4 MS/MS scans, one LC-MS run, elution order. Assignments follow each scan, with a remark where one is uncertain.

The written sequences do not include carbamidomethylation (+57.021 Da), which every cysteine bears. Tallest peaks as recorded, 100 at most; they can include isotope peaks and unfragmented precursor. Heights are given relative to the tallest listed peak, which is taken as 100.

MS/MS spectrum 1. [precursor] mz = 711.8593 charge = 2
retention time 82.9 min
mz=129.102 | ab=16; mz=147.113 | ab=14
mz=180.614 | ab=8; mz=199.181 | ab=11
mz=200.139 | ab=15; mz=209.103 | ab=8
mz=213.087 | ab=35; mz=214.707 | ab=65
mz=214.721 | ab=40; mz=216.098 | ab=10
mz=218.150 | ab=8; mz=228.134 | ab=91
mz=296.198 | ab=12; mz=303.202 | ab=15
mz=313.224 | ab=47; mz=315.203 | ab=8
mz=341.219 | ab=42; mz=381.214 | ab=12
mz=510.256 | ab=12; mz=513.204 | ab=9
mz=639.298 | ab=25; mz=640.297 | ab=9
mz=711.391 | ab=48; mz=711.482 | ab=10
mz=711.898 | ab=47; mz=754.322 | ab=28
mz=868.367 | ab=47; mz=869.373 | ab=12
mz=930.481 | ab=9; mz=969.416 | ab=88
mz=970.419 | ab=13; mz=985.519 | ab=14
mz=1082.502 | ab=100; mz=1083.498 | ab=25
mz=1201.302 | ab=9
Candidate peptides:
#1 GGLILTNN[+0.9840]EEYAK [highly likely]
Modifications: deamidation on N8; Precursor mass error: +0.2 ppm; Explained intensity: 64%
Interpreted peaks: 1082.50 -> y9; 228.13 -> b3; 969.42 -> y8; 868.37 -> y7; 313.22 -> a4; 341.22 -> b4; 754.32 -> y6; 1083.50 -> y9+i; 639.30 -> y5; 129.10 -> y1-18; 200.14 -> a3; 147.11 -> y1; 970.42 -> y8+i; 381.21 -> y3; 510.26 -> y4; 869.37 -> y7+i; 216.10 -> int(TN); 640.30 -> y5+i; 218.15 -> y2

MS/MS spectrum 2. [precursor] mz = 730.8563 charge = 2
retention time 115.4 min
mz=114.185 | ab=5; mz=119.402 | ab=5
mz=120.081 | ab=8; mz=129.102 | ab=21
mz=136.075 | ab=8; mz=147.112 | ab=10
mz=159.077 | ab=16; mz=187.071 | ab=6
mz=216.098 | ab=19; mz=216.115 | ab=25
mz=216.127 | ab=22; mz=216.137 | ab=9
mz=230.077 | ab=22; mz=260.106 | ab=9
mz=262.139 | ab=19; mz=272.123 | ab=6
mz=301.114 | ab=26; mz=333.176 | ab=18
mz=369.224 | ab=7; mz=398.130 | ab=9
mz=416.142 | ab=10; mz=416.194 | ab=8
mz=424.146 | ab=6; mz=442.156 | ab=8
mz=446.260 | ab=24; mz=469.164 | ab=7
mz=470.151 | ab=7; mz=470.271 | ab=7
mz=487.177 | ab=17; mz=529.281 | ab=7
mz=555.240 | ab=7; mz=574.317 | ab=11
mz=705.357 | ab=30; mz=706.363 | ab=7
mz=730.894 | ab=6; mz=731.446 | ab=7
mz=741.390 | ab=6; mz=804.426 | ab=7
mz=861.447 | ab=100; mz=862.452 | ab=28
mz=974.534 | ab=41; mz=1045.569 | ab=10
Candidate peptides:
#1 N[+0.9840]ANDAIGVMQIADK [highly likely]
Modifications: deamidation on N1; Precursor mass error: +0.2 ppm; Explained intensity: 73%
Interpreted peaks: 861.45 -> y8; 974.53 -> y9; 705.36 -> y6; 862.45 -> y8+i; 301.11 -> b3; 446.26 -> y4; 230.08 -> int(ND); 129.10 -> y1-18; 262.14 -> y2; 333.18 -> y3; 487.18 -> b5; 159.08 -> a2; 574.32 -> y5; 147.11 -> y1; 1045.57 -> y10; 416.14 -> b4; 398.13 -> b4-18; 260.11 -> int(MQ); 416.19 -> int(GVMQ); 706.36 -> y6+i; 804.43 -> y7; 469.16 -> b5-18; 470.15 -> b5-17; 187.07 -> b2

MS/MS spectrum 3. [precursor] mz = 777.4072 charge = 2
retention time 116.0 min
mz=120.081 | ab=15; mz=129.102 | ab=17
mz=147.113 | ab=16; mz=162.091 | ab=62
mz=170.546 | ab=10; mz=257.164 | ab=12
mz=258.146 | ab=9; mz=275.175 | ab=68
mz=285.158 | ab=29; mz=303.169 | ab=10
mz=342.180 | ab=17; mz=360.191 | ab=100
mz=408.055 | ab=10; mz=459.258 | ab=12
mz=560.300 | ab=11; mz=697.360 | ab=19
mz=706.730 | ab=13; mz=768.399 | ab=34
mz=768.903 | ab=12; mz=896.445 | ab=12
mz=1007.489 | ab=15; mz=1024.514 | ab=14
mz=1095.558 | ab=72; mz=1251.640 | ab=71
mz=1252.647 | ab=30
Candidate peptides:
#1 [+42.0106]-FLGVAQQAHEGNLK [more likely than not]
Interpreted peaks: 360.19 -> b3; 1095.56 -> y10; 1251.64 -> y12; 275.18 -> a2; 162.09 -> a1; 768.40 -> y7; 1252.65 -> y12+i; 285.16 -> b2-18; 697.36 -> y6; 342.18 -> b3-18; 129.10 -> y1-18; 147.11 -> y1; 120.08 -> F immonium; 1007.49 -> y9-17; 1024.51 -> y9; 459.26 -> b4; 560.30 -> y5; 303.17 -> b2

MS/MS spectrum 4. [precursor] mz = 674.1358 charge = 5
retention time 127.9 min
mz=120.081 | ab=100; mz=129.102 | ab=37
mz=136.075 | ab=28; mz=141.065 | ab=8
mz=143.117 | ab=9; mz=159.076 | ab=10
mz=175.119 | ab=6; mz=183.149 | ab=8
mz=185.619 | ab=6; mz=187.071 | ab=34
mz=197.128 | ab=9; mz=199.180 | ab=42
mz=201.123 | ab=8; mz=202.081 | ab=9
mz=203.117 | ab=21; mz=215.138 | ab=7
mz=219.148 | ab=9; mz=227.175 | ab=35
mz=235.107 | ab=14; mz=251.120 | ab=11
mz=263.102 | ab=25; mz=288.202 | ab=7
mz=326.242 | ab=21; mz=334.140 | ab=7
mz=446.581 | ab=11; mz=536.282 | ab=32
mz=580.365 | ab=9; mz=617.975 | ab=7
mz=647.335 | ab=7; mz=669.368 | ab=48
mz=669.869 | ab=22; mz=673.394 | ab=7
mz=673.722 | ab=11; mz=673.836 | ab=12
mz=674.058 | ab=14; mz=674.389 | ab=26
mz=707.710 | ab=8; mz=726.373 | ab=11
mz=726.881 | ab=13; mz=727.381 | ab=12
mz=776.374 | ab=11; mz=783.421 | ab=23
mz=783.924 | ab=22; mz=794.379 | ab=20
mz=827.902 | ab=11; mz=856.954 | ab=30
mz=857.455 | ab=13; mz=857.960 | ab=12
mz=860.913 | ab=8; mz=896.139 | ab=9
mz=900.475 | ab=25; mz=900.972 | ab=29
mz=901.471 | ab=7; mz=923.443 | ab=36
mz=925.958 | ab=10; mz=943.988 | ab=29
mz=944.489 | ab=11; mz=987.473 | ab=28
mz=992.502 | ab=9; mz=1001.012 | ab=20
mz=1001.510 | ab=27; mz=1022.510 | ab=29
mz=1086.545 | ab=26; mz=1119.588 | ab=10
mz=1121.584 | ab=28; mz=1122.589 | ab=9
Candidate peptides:
#1 GEFMTDTKGEGVLNSSFLDFRPATTKPYTR isolated at M+1 [highly likely]
Modifications: none; Explained intensity: 52%
Interpreted peaks: 120.08 -> F immonium; 669.37 -> y11^2; 187.07 -> b2; 536.28 -> y4; 856.95 -> y14^2; 943.99 -> y16^2; 900.97 -> y15^2+i; 136.08 -> Y immonium; 1001.51 -> y17^2+i; 900.48 -> y15^2; 263.10 -> int(DF); 783.42 -> y13^2; 669.87 -> y11^2+i; 783.92 -> y13^2+i; 1001.01 -> y17^2; 235.11 -> int(SF); 726.88 -> y12^2; 857.46 -> y14^2+i; 727.38 -> y12^2+i; 857.96 -> y14^2+2i; 944.49 -> y16^2+i; 446.58 -> y11^3; 159.08 -> a2; 202.08 -> int(NS); 992.50 -> y17-17^2; 901.47 -> y15^2+2i; 334.14 -> b3; 175.12 -> y1

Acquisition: This sample is of Nautilia sp. PV-1 origin. Cells lysed in Laemmli buffer with sonication and urea, SDS-PAGE gel bands trypsin-digested, peptides desalted on a precolumn and separated on a 75 µm nano column; label-free spectral counting on Q Exactive HF with nanoelectrospray. The sample: strain: PV-1; material: cells; genome: NZ_CP026530. Enzyme used for proteolysis: trypsin. Recorded on Q Exactive HF.